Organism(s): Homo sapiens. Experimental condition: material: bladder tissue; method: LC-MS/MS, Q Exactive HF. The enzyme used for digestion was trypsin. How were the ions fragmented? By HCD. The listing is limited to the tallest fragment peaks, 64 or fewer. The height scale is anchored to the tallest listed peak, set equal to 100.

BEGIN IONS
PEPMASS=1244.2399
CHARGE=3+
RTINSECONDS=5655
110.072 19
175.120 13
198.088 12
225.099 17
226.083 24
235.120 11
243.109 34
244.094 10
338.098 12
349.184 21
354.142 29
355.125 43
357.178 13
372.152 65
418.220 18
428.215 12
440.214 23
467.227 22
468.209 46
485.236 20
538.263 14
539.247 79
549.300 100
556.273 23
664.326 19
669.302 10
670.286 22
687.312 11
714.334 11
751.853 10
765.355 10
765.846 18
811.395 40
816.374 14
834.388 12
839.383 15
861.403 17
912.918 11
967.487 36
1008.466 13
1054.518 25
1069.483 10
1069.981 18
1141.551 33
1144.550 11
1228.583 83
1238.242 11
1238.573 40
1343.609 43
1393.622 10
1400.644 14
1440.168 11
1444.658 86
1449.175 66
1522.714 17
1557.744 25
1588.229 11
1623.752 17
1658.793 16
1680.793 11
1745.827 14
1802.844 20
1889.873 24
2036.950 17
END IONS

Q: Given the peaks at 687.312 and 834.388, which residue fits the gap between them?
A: Delta = 147.076; match: phenylalanine (F) (residue mass 147.068).

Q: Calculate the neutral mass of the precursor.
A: Take the m/z, subtract 1.00728, multiply what remains by 3, and you get 3729.698 Da.

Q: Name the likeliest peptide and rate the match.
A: QNEIAMFPHEVNHFFSGSTITDSSSGVFDSISSR 99%

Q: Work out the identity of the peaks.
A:
| m/z | ion |
|---|---|
| 110.072 | imm. H |
| 175.120 | y1 |
| 225.099 | b2-H2O |
| 226.083 | b2-NH3 |
| 235.120 | int PH |
| 243.109 | b2 |
| 244.094 | int NE |
| 349.184 | y3 |
| 354.142 | b3-H2O |
| 355.125 | b3-NH3 |
| 357.178 | int NEI |
| 372.152 | b3 |
| 428.215 | int NEIA |
| 467.227 | b4-H2O |
| 468.209 | b4-NH3 |
| 485.236 | b4 |
| 538.263 | b5-H2O |
| 539.247 | b5-NH3 |
| 549.300 | y5 |
| 556.273 | b5 |
| 664.326 | y6 |
| 669.302 | b6-H2O |
| 670.286 | b6-NH3 |
| 687.312 | b6 |
| 714.334 | int PHEVNH |
| 765.355 | b13-H2O++ |
| 765.846 | b13-NH3++ |
| 811.395 | y7 |
| 816.374 | b7-H2O |
| 834.388 | b7 |
| 839.383 | b14-NH3++ |
| 912.918 | b15-NH3++ |
| 967.487 | y9 |
| 1054.518 | y10 |
| 1141.551 | y11 |
| 1228.583 | y12 |
| 1238.242 | parent-H2O+++ |
| 1238.573 | parent-NH3+++ |
| 1343.609 | y13 |
| 1393.622 | b12-NH3 |
| 1400.644 | y26++ |
| 1440.168 | y27-H2O++ |
| 1444.658 | y14 |
| 1449.175 | y27++ |
| 1522.714 | y28++ |
| 1557.744 | y15 |
| 1588.229 | y29++ |
| 1623.752 | y30++ |
| 1658.793 | y16 |
| 1745.827 | y17 |
| 1802.844 | y18 |
| 1889.873 | y19 |
| 2036.950 | y20 |

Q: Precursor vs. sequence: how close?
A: The calculated m/z comes out at 1244.2408, for an error of -0.7 ppm.

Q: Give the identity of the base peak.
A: The signal at m/z 549.300 is annotated y5: the last 5 residues (SISSR), charge 1+.